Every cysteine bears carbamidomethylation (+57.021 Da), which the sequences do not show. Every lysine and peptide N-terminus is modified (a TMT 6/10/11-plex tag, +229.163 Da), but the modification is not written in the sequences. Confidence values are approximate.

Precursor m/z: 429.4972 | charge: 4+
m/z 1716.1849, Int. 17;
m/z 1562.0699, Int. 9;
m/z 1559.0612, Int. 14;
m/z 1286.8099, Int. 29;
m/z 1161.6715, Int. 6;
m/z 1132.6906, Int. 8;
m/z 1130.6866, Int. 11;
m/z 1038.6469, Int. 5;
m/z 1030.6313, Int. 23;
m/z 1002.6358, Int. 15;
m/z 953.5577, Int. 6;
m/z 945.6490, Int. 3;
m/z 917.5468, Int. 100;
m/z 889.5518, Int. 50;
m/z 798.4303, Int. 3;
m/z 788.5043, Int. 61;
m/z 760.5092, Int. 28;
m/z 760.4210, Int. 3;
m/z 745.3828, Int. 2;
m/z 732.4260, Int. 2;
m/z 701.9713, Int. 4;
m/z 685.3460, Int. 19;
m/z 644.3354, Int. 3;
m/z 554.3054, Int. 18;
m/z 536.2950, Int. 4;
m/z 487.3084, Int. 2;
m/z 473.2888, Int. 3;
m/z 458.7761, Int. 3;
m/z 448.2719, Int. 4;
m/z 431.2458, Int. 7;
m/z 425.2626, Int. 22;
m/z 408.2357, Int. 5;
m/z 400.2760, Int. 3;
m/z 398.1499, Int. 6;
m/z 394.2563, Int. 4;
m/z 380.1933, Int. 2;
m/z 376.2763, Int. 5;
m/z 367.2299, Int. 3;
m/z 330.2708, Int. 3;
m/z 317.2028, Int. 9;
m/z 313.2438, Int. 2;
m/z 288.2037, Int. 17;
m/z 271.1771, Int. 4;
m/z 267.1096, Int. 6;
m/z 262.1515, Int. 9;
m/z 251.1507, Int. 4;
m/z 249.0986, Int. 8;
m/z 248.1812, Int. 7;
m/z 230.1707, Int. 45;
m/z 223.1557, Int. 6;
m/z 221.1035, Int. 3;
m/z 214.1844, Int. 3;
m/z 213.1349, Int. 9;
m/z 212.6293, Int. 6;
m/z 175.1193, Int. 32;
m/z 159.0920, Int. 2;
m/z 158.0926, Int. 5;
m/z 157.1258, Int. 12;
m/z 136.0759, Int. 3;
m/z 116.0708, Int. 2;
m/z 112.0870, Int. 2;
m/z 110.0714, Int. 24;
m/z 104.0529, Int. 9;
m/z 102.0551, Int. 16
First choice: SNKEIMEHIR (high)
Mods: only the fixed ones
Molecular formula: C68[13C]8H129N19[15N]2O21S
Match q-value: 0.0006
Annotation: imm. E 102.0551 | imm. M 104.0529 | imm. H 110.0714 | imm. R-NH3 112.0870 | y1-NH3 158.0926 | y1 175.1193 | y3++ 213.1349 | int. HI-CO 223.1557 | tag ion 230.1707 | int. EH-H2O 249.0986 | int. HI 251.1507 | int. EH 267.1096 | y2-NH3 271.1771 | y2 288.2037 | b1 317.2028 | int. EHI 380.1933 | int. MEH 398.1499 | y3-NH3 408.2357 | y3 425.2626 | b2 431.2458 | int. KE 487.3084 | y4-H2O 536.2950 | y4 554.3054 | y5 685.3460 | a3 760.5092 | b3 788.5043 | y6 798.4303 | a4 889.5518 | b4 917.5468 | a5 1002.6358 | b5 1030.6313 | b6 1161.6715

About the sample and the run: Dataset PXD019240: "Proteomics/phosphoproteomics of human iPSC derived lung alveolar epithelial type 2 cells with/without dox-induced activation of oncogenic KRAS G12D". Taxonomy: Homo sapiens. Sample details: strain: iPSC line with NKX2-1 GFP and SFTPC tdTomato reporters; material: iPSC-derived alveolar epithelial type 2 cells; genotype: doxycycline-inducible KRAS G12D in AAVS1; extract: whole proteome; tmt mix: doxycycline vs vehicle. Peptides were produced with trypsin as the protease. Acquisition was done on Q Exactive HF-X. Processing: isotope clusters collapsed and converted to charge 1; other peaks left as measured.